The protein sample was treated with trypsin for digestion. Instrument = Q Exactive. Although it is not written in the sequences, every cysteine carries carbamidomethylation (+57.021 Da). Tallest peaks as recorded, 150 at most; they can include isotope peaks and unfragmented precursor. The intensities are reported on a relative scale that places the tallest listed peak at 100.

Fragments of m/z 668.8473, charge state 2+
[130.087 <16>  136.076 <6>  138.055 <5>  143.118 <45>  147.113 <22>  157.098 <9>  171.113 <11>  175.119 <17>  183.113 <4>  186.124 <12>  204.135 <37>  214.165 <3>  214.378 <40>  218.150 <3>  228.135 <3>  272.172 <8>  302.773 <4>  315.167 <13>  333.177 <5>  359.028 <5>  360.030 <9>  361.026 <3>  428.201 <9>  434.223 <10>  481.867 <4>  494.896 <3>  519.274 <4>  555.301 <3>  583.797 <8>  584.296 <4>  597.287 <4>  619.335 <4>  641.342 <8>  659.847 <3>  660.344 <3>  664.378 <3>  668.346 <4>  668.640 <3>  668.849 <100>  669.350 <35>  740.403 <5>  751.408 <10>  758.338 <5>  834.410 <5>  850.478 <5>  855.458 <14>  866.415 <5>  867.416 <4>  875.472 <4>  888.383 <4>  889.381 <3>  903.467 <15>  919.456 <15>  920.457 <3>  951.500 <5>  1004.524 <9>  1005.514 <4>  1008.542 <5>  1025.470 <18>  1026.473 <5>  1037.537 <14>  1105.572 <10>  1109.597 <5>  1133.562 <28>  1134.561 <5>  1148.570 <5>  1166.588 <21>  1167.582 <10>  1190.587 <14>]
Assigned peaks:
ion	m/z
y1-NH3	130.09
immonium Y	136.08
a2	143.12
y1	147.11
b2	171.11
y2-H2O	186.12
y2	204.14
y3-H2O	315.17
y3	333.18
y4	434.22
y9^2	519.27
y10^2	583.80
y10^2 13C	584.30
y5	597.29
b6	641.34
parent-H2O^2	659.85
parent-H2O^2 13C	660.34
parent^2	668.85
parent^2 13C	669.35
b7	740.40
a8	875.47
b8	903.47
b9	1004.52
y9	1037.54
a10	1105.57
b10	1133.56
b10 13C	1134.56
y10-H2O	1148.57
y10	1166.59
y10 13C	1167.58
b11	1190.59
Sequence: GIEANRVYTEGK
Estimated confidence: almost certain, 99%
Formula: C57H93N17O20
Precursor error: +1.3 ppm
Matched intensity: 65%
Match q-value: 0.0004
Neutral mass: 1335.680 Da
Residues whose order the peaks leave open: G1-I2, A4-R6